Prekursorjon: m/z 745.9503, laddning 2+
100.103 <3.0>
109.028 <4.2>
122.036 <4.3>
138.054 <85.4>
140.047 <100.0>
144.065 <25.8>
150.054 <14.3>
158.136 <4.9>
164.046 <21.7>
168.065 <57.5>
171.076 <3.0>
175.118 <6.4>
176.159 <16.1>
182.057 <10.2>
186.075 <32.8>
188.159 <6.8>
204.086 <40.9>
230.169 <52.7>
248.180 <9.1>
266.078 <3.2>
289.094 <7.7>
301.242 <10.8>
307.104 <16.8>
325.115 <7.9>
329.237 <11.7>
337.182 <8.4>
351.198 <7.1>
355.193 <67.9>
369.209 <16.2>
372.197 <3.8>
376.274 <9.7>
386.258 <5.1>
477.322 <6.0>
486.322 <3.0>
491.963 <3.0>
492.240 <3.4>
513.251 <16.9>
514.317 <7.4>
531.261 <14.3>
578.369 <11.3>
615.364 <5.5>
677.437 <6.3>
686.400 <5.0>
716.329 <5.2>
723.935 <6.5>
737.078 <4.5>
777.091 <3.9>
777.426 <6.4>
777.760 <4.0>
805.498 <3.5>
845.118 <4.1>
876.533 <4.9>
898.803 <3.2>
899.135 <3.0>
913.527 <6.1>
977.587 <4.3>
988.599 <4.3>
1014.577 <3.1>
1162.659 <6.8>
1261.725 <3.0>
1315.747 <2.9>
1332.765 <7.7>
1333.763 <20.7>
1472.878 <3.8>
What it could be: {"[TMT6plex]-VGQTAQVTTK[TMT6plex]": 0.90}
Precursor error: -0.6 ppm
Explained intensity: 19%
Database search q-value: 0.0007
Protein match: Fibronectin type-III domain-containing protein (NEMVEDRAFT_v1g242265, A7S1W3)
Measured neutral mass: 1489.886 Da
Stretches of unproven order: none
Marked peaks: 376.274 is y1 +K[TMT6plex]; 477.322 is y2 +T; 578.369 is y3 +T; 677.437 is y4 +V; 805.498 is y5 +Q; 876.533 is y6 +A; 977.587 is y7 +T; 1162.659 is y9 +GQ; 329.237 is b1 +[TMT6plex]-V; 386.258 is b2 +G; 514.317 is b3 +Q; 615.364 is b4 +T; 686.400 is b5 +A; 913.527 is b7 +QV; 1014.577 is b8 +T; 301.242 is a1; 486.322 is a3; 230.169 is intact tag

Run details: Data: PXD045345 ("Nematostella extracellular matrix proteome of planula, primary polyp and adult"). This one is from Nematostella vectensis. Mesoglea decellularized with N-lauryl-sarcosinate and water washes; proteins solubilized in 1 M DTT at 90 °C, TCA precipitated, SP3 trypsin digestion, TMT10plex labelling pooled as TMT9plex, offline high pH RP fractionation, LC-MS/MS on Q Exactive. The sample: material: decellularized mesoglea (extracellular matrix). Proteins were subjected to digestion with trypsin. Measurements were performed with Q Exactive as the instrument.